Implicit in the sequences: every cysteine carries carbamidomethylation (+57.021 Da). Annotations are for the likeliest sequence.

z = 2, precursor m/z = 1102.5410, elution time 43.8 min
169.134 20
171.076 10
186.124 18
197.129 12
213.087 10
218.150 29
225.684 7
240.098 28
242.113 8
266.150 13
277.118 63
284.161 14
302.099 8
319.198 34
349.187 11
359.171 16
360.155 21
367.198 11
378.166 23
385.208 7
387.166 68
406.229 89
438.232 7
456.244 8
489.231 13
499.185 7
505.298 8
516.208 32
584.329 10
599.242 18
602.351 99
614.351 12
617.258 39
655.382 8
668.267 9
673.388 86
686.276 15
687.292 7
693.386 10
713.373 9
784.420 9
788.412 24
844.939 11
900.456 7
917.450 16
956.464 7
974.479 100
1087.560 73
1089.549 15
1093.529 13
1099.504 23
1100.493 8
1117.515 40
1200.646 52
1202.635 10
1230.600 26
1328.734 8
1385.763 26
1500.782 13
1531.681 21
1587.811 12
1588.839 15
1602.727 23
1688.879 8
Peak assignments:
  218.150 y2 +AK
  319.198 y3 +T
  406.229 y4 +S
  505.298 y5 +V
  602.351 y6 +P
  673.388 y7 +A
  788.412 y8 +D
  917.450 y9 +E
  974.479 y10 +G
  1087.560 y11 +L
  1200.646 y12 +L
  1328.734 y13 +K
  1385.763 y14 +G
  693.386 y14++
  1500.782 y15 +D
  1587.811 y16 +S
  1688.879 y17 +T
  844.939 y17++
  240.098 b2 +[Gln->pyro-Glu]-QQ
  387.166 b3 +F
  516.208 b4 +E
  617.258 b5 +T
  1117.515 b10
  1230.600 b11 +L
  1531.681 b14 +GED
  1602.727 b15 +A
  655.382 y7-H2O
  956.464 y10-H2O
  900.456 y18-H2O++
  499.185 b4-NH3
  599.242 b5-H2O
  686.276 b6-H2O
  1099.504 b10-H2O
  1100.493 b10-NH3
  359.171 a3
  1093.529 precursor-H2O++
  169.134 internal PV-CO
  186.124 internal GK
  197.129 internal PV
  266.150 internal PVS-H2O
  277.118 internal FE
  284.161 internal PVS
  302.099 internal GED
  360.155 internal FET-H2O
  378.166 internal FET
  385.208 internal PVST
  456.244 internal PVSTA
Peptide: [Gln->pyro-Glu]-QQFETSDGKLLGEDAPVSTAK, 99%
PTMs: cyclisation to pyroglutamate on the N-terminus | Elemental formula: C95H150N24O36 | Calculated mass: 2203.0645 Da | Precursor mass error: +1.4 ppm | Cleavages seen: 18 of 20 | Measured neutral mass: 2203.067 Da | Order not fixed by the main ion series: Q1-Q2, A20-K21

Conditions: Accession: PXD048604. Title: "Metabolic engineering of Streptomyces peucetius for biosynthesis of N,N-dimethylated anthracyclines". The sample is from Streptomyces peucetius subsp. caesius. Proteolytic enzyme: trypsin. Mass spectrometer: Q Exactive HF. Fragmentation method: HCD.